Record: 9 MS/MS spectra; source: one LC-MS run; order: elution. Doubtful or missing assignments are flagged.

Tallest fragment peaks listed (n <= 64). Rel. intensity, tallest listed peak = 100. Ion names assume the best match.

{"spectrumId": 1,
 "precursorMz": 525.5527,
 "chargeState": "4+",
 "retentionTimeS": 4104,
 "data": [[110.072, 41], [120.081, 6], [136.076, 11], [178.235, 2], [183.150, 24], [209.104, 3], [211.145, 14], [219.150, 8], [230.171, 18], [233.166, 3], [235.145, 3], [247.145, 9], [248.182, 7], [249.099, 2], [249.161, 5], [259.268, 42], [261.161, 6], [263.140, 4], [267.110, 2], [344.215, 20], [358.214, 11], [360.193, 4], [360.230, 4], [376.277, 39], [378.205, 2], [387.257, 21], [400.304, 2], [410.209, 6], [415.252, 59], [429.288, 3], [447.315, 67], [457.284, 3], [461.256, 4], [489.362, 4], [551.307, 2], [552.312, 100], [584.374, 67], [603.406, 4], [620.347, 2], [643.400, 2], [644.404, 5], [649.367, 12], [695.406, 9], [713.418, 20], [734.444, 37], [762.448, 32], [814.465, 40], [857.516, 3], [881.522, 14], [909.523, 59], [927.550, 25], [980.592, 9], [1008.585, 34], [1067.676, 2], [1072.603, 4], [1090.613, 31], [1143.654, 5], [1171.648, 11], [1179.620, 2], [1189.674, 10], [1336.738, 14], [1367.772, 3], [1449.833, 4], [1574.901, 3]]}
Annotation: 376.277 = y1 | 447.315 = y2 | 584.374 = y3 | 713.418 = y4 | 814.465 = y5 | 927.550 = y6 | 1090.613 = y7 | 1189.674 = y8 | 1449.833 = y10 | 344.215 = b1 | 415.252 = b2 | 552.312 = b3 | 649.367 = b4 | 762.448 = b5 | 909.523 = b6 | 1008.585 = b7 | 1171.648 = b8 | 695.406 = y4-H2O | 1072.603 = y7-H2O | 1367.772 = b10-H2O | 387.257 = a2 | 881.522 = a6 | 980.592 = a7 | 1143.654 = a8 | 183.150 = internal PL-CO | 209.104 = internal AH | 211.145 = internal PL | 219.150 = internal FV-CO | 233.166 = internal LF-CO | 235.145 = internal VY-CO | 247.145 = internal FV | 249.099 = internal EH-H2O | 261.161 = internal LF | 263.140 = internal VY | 267.110 = internal EH | 358.214 = internal PLF | 360.193 = internal YLT-H2O | 360.230 = internal LFV | 378.205 = internal YLT | 410.209 = internal FVY | 457.284 = internal PLFV | 620.347 = internal PLFVY | 110.072 = immonium H | 120.081 = immonium F | 136.076 = immonium Y | 230.171 = cleaved tag
Match: (tmt)-NAHPLFVYLTEHAK(tmt) picked at isotope +1
Confidence: high, 99%
Mods: a TMT 6/10/11-plex tag on the N-terminus and a TMT 6/10/11-plex tag on K14; Matched intensity: 86%; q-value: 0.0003; Order not fixed by the main ion series: none

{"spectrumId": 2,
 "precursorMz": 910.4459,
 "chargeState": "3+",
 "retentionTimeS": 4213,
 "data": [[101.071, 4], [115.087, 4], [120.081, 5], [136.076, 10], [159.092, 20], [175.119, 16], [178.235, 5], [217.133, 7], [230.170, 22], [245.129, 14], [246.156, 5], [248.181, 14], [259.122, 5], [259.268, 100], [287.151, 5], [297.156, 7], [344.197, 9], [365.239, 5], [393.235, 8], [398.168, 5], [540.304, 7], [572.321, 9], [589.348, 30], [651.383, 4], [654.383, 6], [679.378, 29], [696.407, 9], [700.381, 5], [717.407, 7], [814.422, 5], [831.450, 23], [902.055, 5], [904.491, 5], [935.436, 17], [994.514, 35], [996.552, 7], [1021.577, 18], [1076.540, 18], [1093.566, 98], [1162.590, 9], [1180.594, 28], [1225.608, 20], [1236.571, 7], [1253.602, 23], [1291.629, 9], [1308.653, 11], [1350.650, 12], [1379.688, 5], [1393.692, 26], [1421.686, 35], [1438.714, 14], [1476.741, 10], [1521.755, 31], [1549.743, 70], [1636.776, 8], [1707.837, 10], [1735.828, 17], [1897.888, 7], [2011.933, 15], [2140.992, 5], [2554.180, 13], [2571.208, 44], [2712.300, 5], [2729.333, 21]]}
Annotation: 175.119 = y1 | 246.156 = y2 | 589.348 = y5 | 717.407 = y6 | 831.450 = y7 | 994.514 = y8 | 1180.594 = y9 | 1308.653 = y10 | 1379.688 = y11 | 1476.741 = y12 | 1636.776 = y13 | 393.235 = b1 | 540.304 = b2 | 696.407 = b3 | 1093.566 = b7 | 1253.602 = b8 | 1350.650 = b9 | 1421.686 = b10 | 1549.743 = b11 | 1735.828 = b12 | 2140.992 = b15 | 572.321 = y5-NH3 | 700.381 = y6-NH3 | 814.422 = y7-NH3 | 1291.629 = y10-NH3 | 679.378 = b3-NH3 | 904.491 = b5-NH3 | 1076.540 = b7-NH3 | 1236.571 = b8-NH3 | 365.239 = a1 | 1225.608 = a8 | 1393.692 = a10 | 1521.755 = a11 | 1707.837 = a12 | 2729.333 = prec | 217.133 = internal PF-CO | 245.129 = internal PF | 297.156 = internal PAQ | 344.197 = internal PFV | 398.168 = internal PQGD | 101.071 = immonium Q | 120.081 = immonium F | 136.076 = immonium Y | 159.092 = immonium W | 230.170 = cleaved tag
Match: (tmt)-YFRPQGDC(cam)PAQWYNQPFVAR
Confidence: high, 99%
Mods: a TMT 6/10/11-plex tag on the N-terminus and carbamidomethylation on C8; Matched intensity: 72%; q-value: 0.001; Peptide ends: one end was not made by the enzyme; Order not fixed by the main ion series: P4-D7, P16-V18

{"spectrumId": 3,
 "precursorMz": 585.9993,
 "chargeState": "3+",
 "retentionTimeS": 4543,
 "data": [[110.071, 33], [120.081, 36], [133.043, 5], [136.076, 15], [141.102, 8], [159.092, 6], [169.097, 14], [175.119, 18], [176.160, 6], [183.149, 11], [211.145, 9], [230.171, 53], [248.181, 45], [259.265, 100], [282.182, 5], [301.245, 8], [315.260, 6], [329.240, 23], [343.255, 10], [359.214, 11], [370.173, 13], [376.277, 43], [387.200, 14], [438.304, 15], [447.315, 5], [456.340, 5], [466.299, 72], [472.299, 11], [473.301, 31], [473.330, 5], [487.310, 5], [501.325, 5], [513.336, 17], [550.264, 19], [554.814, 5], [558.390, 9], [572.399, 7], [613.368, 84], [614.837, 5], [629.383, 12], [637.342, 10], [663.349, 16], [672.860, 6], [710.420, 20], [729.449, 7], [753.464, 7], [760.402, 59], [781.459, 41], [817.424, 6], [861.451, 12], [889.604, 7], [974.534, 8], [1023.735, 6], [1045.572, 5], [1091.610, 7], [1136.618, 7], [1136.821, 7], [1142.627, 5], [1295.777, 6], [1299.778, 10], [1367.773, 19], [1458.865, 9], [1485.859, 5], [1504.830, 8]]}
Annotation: 175.119 = y1 | 387.200 = y3 | 550.264 = y4 | 663.349 = y5 | 760.402 = y6 | 861.451 = y7 | 974.534 = y8 | 1045.572 = y9 | 1142.627 = y10 | 329.240 = b1 | 466.299 = b2 | 613.368 = b3 | 710.420 = b4 | 781.459 = b5 | 370.173 = y3-NH3 | 301.245 = a1 | 438.304 = a2 | 753.464 = a5 | 141.102 = internal PA-CO | 169.097 = internal PA | 183.149 = internal PL-CO | 211.145 = internal PL | 282.182 = internal PAL | 110.071 = immonium H | 120.081 = immonium F | 136.076 = immonium Y | 230.171 = cleaved tag
Match: (tmt)-VHFPALTPLYPDR picked at isotope +1
Confidence: high, 99%
Mods: a TMT 6/10/11-plex tag on the N-terminus; Matched intensity: 57%; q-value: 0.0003; Order not fixed by the main ion series: P11-D12

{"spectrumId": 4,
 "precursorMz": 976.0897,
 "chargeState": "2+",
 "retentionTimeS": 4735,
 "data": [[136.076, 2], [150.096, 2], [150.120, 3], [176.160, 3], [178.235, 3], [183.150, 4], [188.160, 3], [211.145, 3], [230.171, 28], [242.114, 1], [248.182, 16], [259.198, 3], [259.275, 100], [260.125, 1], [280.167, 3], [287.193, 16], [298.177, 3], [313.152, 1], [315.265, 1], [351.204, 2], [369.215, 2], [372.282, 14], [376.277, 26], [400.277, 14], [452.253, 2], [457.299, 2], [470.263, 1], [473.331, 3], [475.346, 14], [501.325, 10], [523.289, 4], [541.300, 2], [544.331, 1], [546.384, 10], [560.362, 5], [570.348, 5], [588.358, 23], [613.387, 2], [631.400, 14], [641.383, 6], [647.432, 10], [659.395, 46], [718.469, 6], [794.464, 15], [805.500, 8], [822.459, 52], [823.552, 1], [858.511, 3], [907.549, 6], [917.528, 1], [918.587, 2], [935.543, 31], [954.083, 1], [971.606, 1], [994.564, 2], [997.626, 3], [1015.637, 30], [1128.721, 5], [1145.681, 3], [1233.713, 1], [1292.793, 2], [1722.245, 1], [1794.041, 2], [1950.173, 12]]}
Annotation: 376.277 = y1 | 475.346 = y2 | 546.384 = y3 | 647.432 = y4 | 718.469 = y5 | 805.500 = y6 | 918.587 = y7 | 1015.637 = y8 | 1128.721 = y9 | 287.193 = b1 | 400.277 = b2 | 501.325 = b3 | 588.358 = b4 | 659.395 = b5 | 822.459 = b6 | 935.543 = b7 | 1145.681 = b9 | 997.626 = y8-H2O | 570.348 = b4-H2O | 641.383 = b5-H2O | 917.528 = b7-H2O | 259.198 = a1 | 372.282 = a2 | 473.331 = a3 | 560.362 = a4 | 631.400 = a5 | 794.464 = a6 | 907.549 = a7 | 1950.173 = prec | 183.150 = internal LP-CO | 211.145 = internal LP | 242.114 = internal TSA-H2O | 260.125 = internal TSA | 280.167 = internal PLS-H2O | 298.177 = internal PLS | 369.215 = internal PLSA | 470.263 = internal PLSAT | 541.300 = internal PLSATA | 136.076 = immonium Y | 230.171 = cleaved tag
Match: (tmt)-GITSAYLPLSATAVK(tmt) picked at isotope +1
Confidence: high, 99%
Mods: a TMT 6/10/11-plex tag on the N-terminus and a TMT 6/10/11-plex tag on K15; Matched intensity: 73%; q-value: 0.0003; Order not fixed by the main ion series: none

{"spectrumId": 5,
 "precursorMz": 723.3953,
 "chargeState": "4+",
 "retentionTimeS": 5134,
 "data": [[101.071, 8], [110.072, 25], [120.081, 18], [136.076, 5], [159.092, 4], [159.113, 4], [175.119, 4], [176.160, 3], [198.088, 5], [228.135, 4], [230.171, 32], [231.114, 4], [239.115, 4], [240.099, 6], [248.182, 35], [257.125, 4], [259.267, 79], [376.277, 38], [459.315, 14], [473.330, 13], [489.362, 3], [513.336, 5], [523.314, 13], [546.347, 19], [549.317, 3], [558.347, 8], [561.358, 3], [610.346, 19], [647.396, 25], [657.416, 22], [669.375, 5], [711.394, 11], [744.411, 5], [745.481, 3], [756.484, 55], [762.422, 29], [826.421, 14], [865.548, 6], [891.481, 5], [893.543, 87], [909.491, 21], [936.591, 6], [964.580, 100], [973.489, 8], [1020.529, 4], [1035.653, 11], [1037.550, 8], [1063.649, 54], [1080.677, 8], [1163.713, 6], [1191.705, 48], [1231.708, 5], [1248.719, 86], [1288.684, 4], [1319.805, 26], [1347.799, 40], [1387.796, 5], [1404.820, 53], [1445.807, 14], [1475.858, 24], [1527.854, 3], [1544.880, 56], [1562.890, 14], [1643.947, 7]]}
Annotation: 376.277 = y1 | 523.314 = y2 | 610.346 = y3 | 711.394 = y4 | 826.421 = y5 | 973.489 = y6 | 558.347 = b3 | 657.416 = b4 | 756.484 = b5 | 893.543 = b6 | 964.580 = b7 | 1063.649 = b8 | 1191.705 = b9 | 1248.719 = b10 | 1347.799 = b11 | 1404.820 = b12 | 1475.858 = b13 | 1562.890 = b14 | 459.315 = y2-CH4SO | 546.347 = y3-CH4SO | 647.396 = y4-CH4SO | 762.422 = y5-CH4SO | 909.491 = y6-CH4SO | 1037.550 = y7-CH4SO | 1231.708 = b10-NH3 | 1387.796 = b12-NH3 | 1544.880 = b14-H2O | 1643.947 = b15-H2O | 865.548 = a6 | 936.591 = a7 | 1035.653 = a8 | 1163.713 = a9 | 1319.805 = a11 | 228.135 = internal VQ | 257.125 = internal QQ | 101.071 = immonium Q | 110.072 = immonium H | 120.081 = immonium F | 230.171 = cleaved tag
Match: (tmt)-LNTVVHAVQGVGASVQQFN(deam)TSM(ox)K(tmt)
Confidence: fairly high, 90%
Mods: a TMT 6/10/11-plex tag on the N-terminus, deamidation on N19, oxidation on M22 and a TMT 6/10/11-plex tag on K23; Matched intensity: 82%; Order not fixed by the main ion series: L1-T3, V15-Q17

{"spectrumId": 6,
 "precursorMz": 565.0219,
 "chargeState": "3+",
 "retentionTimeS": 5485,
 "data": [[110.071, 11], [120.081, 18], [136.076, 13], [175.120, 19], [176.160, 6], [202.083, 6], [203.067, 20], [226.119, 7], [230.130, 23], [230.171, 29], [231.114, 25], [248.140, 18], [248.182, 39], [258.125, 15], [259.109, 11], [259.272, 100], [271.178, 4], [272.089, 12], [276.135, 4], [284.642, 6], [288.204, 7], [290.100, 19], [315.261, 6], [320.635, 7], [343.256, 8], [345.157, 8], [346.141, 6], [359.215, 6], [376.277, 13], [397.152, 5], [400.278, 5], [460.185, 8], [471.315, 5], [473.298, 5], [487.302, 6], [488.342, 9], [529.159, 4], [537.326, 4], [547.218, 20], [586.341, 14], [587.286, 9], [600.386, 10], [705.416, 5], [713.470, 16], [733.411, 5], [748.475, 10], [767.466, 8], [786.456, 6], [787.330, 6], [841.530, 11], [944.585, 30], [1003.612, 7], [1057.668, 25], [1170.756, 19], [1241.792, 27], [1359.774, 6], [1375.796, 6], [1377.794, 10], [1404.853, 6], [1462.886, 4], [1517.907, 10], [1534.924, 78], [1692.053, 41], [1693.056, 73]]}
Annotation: 175.120 = y1 | 288.204 = y2 | 748.475 = y6 | 359.215 = b1 | 944.585 = b4 | 1057.668 = b5 | 1170.756 = b6 | 1241.792 = b7 | 1404.853 = b8 | 271.178 = y2-NH3 | 1692.053 = prec | 136.076 = immonium Y | 230.171 = cleaved tag | 1693.056 = prec isotope
Match: (tmt)-EIK(tmt)DILAYLR picked at isotope +1
Confidence: high, 99%
Mods: a TMT 6/10/11-plex tag on the N-terminus and a TMT 6/10/11-plex tag on K3; Matched intensity: 32%; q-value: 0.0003; Order not fixed by the main ion series: I2-D4

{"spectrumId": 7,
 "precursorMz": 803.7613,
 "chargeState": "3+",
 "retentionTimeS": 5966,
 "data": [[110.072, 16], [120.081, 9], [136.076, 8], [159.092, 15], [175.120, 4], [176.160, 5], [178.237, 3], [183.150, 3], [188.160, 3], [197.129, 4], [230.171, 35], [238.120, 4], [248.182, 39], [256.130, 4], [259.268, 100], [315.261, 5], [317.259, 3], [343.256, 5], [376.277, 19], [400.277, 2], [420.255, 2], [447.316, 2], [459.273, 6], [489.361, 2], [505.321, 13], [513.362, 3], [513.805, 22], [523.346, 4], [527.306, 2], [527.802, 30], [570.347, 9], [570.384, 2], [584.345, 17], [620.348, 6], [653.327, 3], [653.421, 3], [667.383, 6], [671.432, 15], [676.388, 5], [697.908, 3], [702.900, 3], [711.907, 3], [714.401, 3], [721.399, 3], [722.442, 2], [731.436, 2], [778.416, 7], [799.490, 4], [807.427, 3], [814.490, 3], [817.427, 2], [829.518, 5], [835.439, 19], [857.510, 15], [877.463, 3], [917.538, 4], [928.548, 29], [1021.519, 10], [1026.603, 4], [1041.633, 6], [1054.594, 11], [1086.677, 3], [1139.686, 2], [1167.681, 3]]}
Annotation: 376.277 = y1 | 505.321 = y2 | 620.348 = y3 | 721.399 = y4 | 778.416 = y5 | 835.439 = y6 | 1021.519 = y7 | 343.256 = b1 | 400.277 = b2 | 513.362 = b3 | 570.384 = b4 | 671.432 = b5 | 857.510 = b6 | 928.548 = b7 | 1041.633 = b8 | 817.427 = y6-H2O | 653.421 = b5-H2O | 315.261 = a1 | 829.518 = a6 | 159.092 = immonium W | 230.171 = cleaved tag
Match: (tmt)-IGLGTWAIGGTMWGGTDEK(tmt) picked at isotope +1
Confidence: high, 99%
Mods: a TMT 6/10/11-plex tag on the N-terminus and a TMT 6/10/11-plex tag on K19; Matched intensity: 37%; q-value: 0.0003; Order not fixed by the main ion series: G9-M12

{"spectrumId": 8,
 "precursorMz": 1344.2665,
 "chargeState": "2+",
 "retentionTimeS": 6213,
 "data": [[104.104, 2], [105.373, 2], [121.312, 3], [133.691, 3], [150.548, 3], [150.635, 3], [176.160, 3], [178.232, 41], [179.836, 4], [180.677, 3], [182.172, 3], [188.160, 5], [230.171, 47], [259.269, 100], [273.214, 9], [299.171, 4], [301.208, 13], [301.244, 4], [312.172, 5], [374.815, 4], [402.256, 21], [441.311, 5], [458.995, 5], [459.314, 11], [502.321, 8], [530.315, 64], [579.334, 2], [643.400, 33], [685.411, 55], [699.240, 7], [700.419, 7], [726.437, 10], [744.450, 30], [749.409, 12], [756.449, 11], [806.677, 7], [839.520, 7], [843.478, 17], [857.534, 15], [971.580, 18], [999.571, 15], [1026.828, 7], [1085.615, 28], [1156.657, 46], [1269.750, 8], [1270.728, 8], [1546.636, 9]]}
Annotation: 749.409 = y4 | 301.208 = b1 | 402.256 = b2 | 530.315 = b3 | 643.400 = b4 | 744.450 = b5 | 857.534 = b6 | 971.580 = b7 | 1085.615 = b8 | 1156.657 = b9 | 1269.750 = b10 | 726.437 = b5-H2O | 839.520 = b6-H2O | 273.214 = a1 | 502.321 = a3 | 299.171 = internal NAL | 230.171 = cleaved tag
Match: (tmt)-ATQITLNNALQLIGVSAP(ox)EK(tmt)M picked at isotope +1
Confidence: fairly high, 85%
Also possible: (tmt)-ATQITLNNALQLIGVSAPEK(tmt)M(ox) picked at isotope +1 - very low, 10%
Positional isomers that this scan does not fully resolve.
Mods: a TMT 6/10/11-plex tag on the N-terminus, oxidation on P18 and a TMT 6/10/11-plex tag on K20; Matched intensity: 51%; Order not fixed by the main ion series: Q11-A17, P18-M21

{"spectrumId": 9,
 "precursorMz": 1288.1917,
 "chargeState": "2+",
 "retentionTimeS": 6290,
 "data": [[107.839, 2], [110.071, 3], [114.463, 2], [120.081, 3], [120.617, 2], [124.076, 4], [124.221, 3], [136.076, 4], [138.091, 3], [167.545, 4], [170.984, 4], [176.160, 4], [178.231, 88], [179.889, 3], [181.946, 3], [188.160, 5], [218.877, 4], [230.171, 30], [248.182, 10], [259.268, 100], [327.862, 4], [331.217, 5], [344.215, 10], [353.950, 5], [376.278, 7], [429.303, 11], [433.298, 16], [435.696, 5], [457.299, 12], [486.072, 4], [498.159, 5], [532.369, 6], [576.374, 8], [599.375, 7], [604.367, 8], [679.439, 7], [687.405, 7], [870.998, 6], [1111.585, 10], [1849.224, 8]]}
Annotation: 376.278 = y1 | 433.298 = y2 | 532.369 = y3 | 679.439 = y4 | 344.215 = b2 | 457.299 = b3 | 604.367 = b4 | 687.405 = b5-CH4SO | 1111.585 = b8-CH4SO | 429.303 = a3 | 576.374 = a4 | 110.071 = immonium H | 120.081 = immonium F | 136.076 = immonium Y | 230.171 = cleaved tag
Match: (tmt)-GGIFM(ox)FYNIHDELLFVGK(tmt) picked at isotope +1
Confidence: medium, 75%
Also possible: (tmt)-GGIFM(ox)FYN(deam)IHDELLFVGK(tmt) - very low, 10%
The 1 Da shift has two readings: isotope or deamidation.

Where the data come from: Sampled organism(s): Bacillus subtilis PY79. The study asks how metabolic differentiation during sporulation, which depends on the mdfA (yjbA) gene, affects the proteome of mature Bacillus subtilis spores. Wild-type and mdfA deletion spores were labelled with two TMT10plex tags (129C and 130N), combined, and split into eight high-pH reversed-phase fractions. Sample conditions: strain: PY79; material: mature spores; extract: high pH reversed-phase peptide fraction; fraction: 7. The proteins underwent trypsin digestion. Mass spectrometer used: Orbitrap Fusion.